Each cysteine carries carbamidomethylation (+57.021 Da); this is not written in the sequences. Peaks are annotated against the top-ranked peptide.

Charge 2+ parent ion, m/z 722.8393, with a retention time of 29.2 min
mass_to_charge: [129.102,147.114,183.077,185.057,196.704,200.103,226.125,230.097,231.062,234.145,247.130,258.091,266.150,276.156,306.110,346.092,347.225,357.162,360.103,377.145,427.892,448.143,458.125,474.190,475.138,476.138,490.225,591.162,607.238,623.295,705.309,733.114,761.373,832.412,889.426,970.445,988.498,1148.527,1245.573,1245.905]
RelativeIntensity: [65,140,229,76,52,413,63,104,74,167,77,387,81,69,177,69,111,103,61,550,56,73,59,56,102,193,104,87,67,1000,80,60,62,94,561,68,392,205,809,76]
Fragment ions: 147.114: y1 +K, 276.156: y2 +E, 761.373: y6, 832.412: y7 +A, 889.426: y8 +G, 988.498: y9 +V, 1148.527: y10 +C, 1245.573: y11 +P, 623.295: y11++, 200.103: b2 +AQ, 129.102: y1-H2O, 183.077: b2-NH3, 230.097: internal PC-CO, 258.091: internal PC, 357.162: internal PCV
Proposed peptides:
* AQPCVGANEELEK, high, 99%
Modifications: only the fixed ones
Molecular formula: C59H97N17O23S
Calculated mass: 1443.6664 Da
Mass error: -1.6 ppm
Share of listed intensity explained: 64%
Bond coverage: 8 of 12
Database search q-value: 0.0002
Measured neutral mass: 1443.664 Da

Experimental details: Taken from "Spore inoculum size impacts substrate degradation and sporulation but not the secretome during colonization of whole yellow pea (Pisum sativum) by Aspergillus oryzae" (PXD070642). The study covers Lathyrus oleraceus and Aspergillus oryzae RIB40. Proteolytic enzyme: trypsin. Instrument for these spectra: Orbitrap Exploris 480.